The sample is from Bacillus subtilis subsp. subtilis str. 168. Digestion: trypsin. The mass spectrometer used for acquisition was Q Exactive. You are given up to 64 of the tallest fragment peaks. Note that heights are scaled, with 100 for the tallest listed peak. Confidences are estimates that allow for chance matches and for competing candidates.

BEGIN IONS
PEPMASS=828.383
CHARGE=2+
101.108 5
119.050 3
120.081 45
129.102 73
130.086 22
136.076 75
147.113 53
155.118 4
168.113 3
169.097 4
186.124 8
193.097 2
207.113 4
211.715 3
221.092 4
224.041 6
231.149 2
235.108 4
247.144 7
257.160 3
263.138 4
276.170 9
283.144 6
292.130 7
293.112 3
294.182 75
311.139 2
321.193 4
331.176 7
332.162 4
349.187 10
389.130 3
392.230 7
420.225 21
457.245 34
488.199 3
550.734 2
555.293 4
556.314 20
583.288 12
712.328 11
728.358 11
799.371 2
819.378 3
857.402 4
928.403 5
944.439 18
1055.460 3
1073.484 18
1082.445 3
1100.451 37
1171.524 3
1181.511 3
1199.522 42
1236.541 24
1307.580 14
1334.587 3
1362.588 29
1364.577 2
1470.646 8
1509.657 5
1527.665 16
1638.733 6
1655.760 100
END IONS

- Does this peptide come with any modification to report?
  No.

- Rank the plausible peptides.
  * KGYAYESEGDVYFK: firm

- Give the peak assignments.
  101.108,a1
120.081,imm(F)
129.102,y1-H2O
130.086,y1-NH3
136.076,imm(Y)
147.113,y1
168.113,b2-H2O
169.097,b2-NH3
186.124,b2
193.097,int GY-CO
207.113,int YA-CO
221.092,int GY
235.108,int YA
263.138,int VY
276.170,y2-H2O
283.144,int YF-CO
292.130,int GYA
293.112,int YE
294.182,y2
311.139,int YF
321.193,a3
331.176,b3-H2O
332.162,b3-NH3
349.187,b3
389.130,int SEGD
392.230,a4
420.225,b4
457.245,y3
550.734,b10++
555.293,a5
556.314,y4
583.288,b5
712.328,b6
728.358,y6
819.378,prec-H2O++
857.402,y7
928.403,b8
944.439,y8
1055.460,y9-H2O
1073.484,y9
1082.445,b10-H2O
1100.451,b10
1171.524,a11
1181.511,b11-H2O
1199.522,b11
1236.541,y10
1307.580,y11
1334.587,a12
1362.588,b12
1470.646,y12
1509.657,b13
1527.665,y13
1655.760,prec